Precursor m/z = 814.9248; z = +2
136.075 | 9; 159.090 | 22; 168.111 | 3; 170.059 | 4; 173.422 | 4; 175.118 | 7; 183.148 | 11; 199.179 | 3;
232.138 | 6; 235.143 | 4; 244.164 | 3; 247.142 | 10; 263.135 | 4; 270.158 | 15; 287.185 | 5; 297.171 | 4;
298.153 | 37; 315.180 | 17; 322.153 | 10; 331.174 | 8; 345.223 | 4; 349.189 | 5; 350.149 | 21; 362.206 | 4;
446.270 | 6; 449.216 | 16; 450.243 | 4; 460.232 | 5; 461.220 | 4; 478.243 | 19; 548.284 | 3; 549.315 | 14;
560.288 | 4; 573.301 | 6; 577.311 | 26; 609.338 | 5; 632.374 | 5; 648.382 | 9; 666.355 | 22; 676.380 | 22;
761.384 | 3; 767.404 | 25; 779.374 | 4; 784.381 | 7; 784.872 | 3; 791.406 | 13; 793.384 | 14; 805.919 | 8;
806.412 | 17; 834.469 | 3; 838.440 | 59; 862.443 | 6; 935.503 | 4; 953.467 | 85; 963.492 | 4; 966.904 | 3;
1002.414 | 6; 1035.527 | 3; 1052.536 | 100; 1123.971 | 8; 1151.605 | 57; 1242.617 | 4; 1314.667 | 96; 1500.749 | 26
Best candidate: KWYVVDATGYTLGR, 99%
PTMs: none | Elemental formula: C76H113N19O21 | Mass error: -0.5 ppm | Measured neutral mass: 1627.835 Da | Stretches of unproven order: none
Fragment ions:
136.075 | 9 "imm. Y"; 159.090 | 22 "imm. W"; 168.111 | 3 "?"; 170.059 | 4 "?"; 173.422 | 4 "?"; 175.118 | 7 "y1"; 183.148 | 11 "?"; 199.179 | 3 "?";
232.138 | 6 "y2"; 235.143 | 4 "?"; 244.164 | 3 "?"; 247.142 | 10 "?"; 263.135 | 4 "?"; 270.158 | 15 "?"; 287.185 | 5 "a2"; 297.171 | 4 "b2-H2O";
298.153 | 37 "b2-NH3"; 315.180 | 17 "b2"; 322.153 | 10 "WY-CO internal"; 331.174 | 8 "?"; 345.223 | 4 "y3"; 349.189 | 5 "?"; 350.149 | 21 "WY internal"; 362.206 | 4 "YVV internal";
446.270 | 6 "y4"; 449.216 | 16 "WYV internal"; 450.243 | 4 "a3"; 460.232 | 5 "b3-H2O"; 461.220 | 4 "b3-NH3"; 478.243 | 19 "b3"; 548.284 | 3 "WYVV internal"; 549.315 | 14 "a4";
560.288 | 4 "b4-NH3"; 573.301 | 6 "?"; 577.311 | 26 "b4"; 609.338 | 5 "y5"; 632.374 | 5 "?"; 648.382 | 9 "a5"; 666.355 | 22 "y6"; 676.380 | 22 "b5";
761.384 | 3 "?"; 767.404 | 25 "y7"; 779.374 | 4 "?"; 784.381 | 7 "?"; 784.872 | 3 "?"; 791.406 | 13 "b6"; 793.384 | 14 "?"; 805.919 | 8 "precursor-H2O 2+";
806.412 | 17 "precursor-NH3 2+"; 834.469 | 3 "?"; 838.440 | 59 "y8"; 862.443 | 6 "b7"; 935.503 | 4 "?"; 953.467 | 85 "y9"; 963.492 | 4 "b8"; 966.904 | 3 "?";
1002.414 | 6 "?"; 1035.527 | 3 "?"; 1052.536 | 100 "y10"; 1123.971 | 8 "?"; 1151.605 | 57 "y11"; 1242.617 | 4 "?"; 1314.667 | 96 "y12"; 1500.749 | 26 "y13"

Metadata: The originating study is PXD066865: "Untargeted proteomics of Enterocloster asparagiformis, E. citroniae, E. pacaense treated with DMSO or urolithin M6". Experimental condition: material: cell lysate; treatment: vehicle (DMSO); time: 4 h. The digest was prepared with trypsin. MS/MS acquired on Orbitrap Fusion.